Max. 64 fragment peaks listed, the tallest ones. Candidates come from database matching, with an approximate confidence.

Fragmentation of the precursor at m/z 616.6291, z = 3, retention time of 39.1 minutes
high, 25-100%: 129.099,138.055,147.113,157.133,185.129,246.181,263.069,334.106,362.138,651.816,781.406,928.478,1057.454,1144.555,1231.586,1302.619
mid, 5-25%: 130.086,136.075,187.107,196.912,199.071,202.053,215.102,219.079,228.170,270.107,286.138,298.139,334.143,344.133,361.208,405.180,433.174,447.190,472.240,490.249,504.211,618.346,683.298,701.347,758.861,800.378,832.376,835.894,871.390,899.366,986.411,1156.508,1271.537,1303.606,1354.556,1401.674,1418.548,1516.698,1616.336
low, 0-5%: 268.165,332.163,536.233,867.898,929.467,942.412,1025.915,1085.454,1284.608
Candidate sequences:
* IAM[Oxidation]DVASSEFYKEDVK [confident]
Mods: oxidation on M3 | Elemental formula: C81H126N18O29S | Theoretical neutral mass: 1846.8659 Da | Precursor mass error: -0.2 ppm | Cleavages seen: 14 of 15 | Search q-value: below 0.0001
Matched peaks:
y1: 147.11
y2: 246.18
y3: 361.21
y4: 490.25
y5: 618.35
y6: 781.41
y7: 928.48
y9: 1144.56
y10: 1231.59
y11: 1302.62
y11^2+: 651.82
y12: 1401.67
y12^2+: 701.35
y13^2+: 758.86
y14^2+: 832.38
y15^2+: 867.90
b2: 185.13
b3: 332.16
b4: 447.19
y1-17: 130.09
y2-18: 228.17
y4-18: 472.24
y11-18: 1284.61
y14-64^2+: 800.38
y15-64^2+: 835.89
b3-64: 268.17
a2: 157.13
int(DV-28): 187.11
int(DV): 215.10
int(AM[Oxidation]): 219.08
int(M[Oxidation]D): 263.07
int(DVA): 286.14
int(AM[Oxidation]D): 334.11
int(M[Oxidation]DV): 362.14
int(AM[Oxidation]DV): 433.17
int(YKED): 536.23
Imm-Y: 136.08

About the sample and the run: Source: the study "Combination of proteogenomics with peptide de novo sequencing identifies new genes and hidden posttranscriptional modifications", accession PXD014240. The sample under study is from Sordaria macrospora. Sample details: strain: R19027 (wild type); genotype: wild type; genome: PRJNA391581; material: mycelium; time: 7 days; medium: BMM liquid medium; method: trypsin digestion, pH 8. Proteins were digested with trypsin.